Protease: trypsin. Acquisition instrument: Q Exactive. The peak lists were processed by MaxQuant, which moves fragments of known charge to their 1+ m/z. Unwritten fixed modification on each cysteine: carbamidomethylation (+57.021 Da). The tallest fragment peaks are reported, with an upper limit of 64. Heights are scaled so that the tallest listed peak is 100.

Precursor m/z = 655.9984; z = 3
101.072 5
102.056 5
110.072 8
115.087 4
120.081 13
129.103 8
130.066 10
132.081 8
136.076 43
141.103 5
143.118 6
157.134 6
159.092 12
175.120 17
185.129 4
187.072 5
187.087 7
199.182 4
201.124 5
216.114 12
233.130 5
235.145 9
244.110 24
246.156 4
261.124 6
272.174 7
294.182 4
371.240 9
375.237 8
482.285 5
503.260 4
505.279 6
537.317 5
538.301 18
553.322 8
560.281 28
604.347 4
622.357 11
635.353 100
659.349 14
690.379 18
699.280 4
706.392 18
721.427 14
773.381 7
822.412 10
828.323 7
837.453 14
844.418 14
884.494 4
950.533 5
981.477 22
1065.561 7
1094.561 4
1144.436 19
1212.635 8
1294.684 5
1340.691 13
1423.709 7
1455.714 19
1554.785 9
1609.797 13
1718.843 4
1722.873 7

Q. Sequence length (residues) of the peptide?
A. Residue count: 17.

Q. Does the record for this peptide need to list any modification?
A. Nope.

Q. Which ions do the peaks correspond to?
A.
| m/z | ion |
|---|---|
| 175.120 | y1+ |
| 272.174 | y2+ |
| 371.240 | y3+ |
| 773.381 | y7+ |
| 844.418 | y8+ |
| 981.477 | y9+ |
| 1094.561 | y10+ |
| 1294.684 | y12+ |
| 1423.709 | y13+ |
| 1609.797 | y14+ |
| 1722.873 | y15+ |
| 244.110 | b2+ |
| 216.114 | a2+ |
| 102.056 | imm. E |
| 110.072 | imm. H |
| 159.092 | imm. W |

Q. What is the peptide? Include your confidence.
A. GWLWESLLHASAEDVPR
Chance of being right: 0.99
Runners-up: none in contention

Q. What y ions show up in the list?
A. y1, y2, y3, y7, y8, y9, y10, y12, y13, y14 and y15.

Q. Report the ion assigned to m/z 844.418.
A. m/z 844.418 is assigned as y8+, that is, the last 8 residues (ASAEDVPR), charge 1+.

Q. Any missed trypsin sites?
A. None were missed.